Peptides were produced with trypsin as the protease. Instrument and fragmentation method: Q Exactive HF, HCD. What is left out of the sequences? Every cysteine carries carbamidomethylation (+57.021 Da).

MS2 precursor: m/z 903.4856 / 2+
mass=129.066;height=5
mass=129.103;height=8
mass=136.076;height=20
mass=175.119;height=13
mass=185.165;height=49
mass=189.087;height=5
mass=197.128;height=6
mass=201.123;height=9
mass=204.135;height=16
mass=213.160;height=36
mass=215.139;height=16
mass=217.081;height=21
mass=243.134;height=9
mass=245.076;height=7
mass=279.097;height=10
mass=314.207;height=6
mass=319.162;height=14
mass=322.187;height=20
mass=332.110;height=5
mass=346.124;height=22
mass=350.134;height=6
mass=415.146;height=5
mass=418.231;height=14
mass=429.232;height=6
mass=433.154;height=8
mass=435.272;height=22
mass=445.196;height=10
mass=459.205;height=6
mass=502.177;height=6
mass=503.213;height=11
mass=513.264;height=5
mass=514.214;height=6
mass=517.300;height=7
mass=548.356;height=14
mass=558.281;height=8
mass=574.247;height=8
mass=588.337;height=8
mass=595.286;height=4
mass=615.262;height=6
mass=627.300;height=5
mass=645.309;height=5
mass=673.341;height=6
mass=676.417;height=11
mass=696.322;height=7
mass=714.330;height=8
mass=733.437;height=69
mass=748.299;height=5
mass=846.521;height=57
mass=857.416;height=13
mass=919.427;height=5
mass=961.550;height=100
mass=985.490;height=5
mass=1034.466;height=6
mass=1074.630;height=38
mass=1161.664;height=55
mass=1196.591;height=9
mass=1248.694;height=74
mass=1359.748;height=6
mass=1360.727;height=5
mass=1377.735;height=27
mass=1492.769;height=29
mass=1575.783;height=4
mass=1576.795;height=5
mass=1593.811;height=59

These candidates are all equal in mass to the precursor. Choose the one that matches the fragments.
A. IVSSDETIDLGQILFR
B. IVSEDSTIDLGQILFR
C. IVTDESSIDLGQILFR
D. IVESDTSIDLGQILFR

C, which is IVTDESSIDLGQILFR.

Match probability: 0.99
Fragment annotation: 175.12 [y1], 322.19 [y2], 435.27 [y3], 548.36 [y4], 676.42 [y5], 733.44 [y6], 846.52 [y7], 961.55 [y8], 1074.63 [y9], 1161.66 [y10], 1248.69 [y11], 1377.74 [y12], 1492.77 [y13], 1593.81 [y14], 213.16 [b2], 314.21 [b3], 429.23 [b4], 558.28 [b5], 645.31 [b6], 1576.80 [y14-NH3], 627.30 [b6-H2O], 714.33 [b7-H2O], 185.17 [a2], 189.09 [internal TD-CO], 201.12 [internal VT], 217.08 [internal TD], 245.08 [internal DE], 332.11 [internal DES], 346.12 [internal TDE], 433.15 [internal TDES], 445.20 [internal VTDE]